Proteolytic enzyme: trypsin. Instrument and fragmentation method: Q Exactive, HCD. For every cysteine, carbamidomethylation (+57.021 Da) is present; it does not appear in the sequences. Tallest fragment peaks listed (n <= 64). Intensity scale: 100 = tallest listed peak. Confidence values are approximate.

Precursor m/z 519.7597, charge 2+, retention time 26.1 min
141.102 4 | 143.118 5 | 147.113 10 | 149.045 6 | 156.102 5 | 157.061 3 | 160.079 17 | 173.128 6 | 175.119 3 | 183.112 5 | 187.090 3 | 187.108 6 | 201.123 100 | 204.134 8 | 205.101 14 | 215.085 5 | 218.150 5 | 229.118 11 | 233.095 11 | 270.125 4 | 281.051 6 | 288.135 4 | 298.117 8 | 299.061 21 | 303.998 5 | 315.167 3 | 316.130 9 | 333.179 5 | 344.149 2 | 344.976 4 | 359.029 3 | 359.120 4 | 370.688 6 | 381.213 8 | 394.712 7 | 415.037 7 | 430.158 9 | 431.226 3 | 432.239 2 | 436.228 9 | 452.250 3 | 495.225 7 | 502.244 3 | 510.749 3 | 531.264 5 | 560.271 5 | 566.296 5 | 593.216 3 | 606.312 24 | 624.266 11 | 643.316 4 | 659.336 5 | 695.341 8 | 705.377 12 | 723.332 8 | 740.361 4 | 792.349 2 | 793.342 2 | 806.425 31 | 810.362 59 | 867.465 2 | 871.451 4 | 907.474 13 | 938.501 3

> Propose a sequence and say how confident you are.
MTTVSSVEGK
Match confidence: very strong

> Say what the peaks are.
147.11 (y1) | 204.13 (y2) | 333.18 (y3) | 606.31 (y6) | 705.38 (y7) | 806.43 (y8) | 907.47 (y9) | 233.10 (b2) | 187.11 (y2-17) | 315.17 (y3-18) | 394.71 (y8-18^2+) | 215.09 (b2-18) | 316.13 (b3-18) | 205.10 (a2) | 510.75 (p-18^2+)
Probably mixed in: DIDENAYAK/2 at m/z 519.74, with 218.15 (y2) | 229.12 (b2) | 381.21 (y3) | 452.25 (y4) | 566.30 (y5) | 810.36 (y7)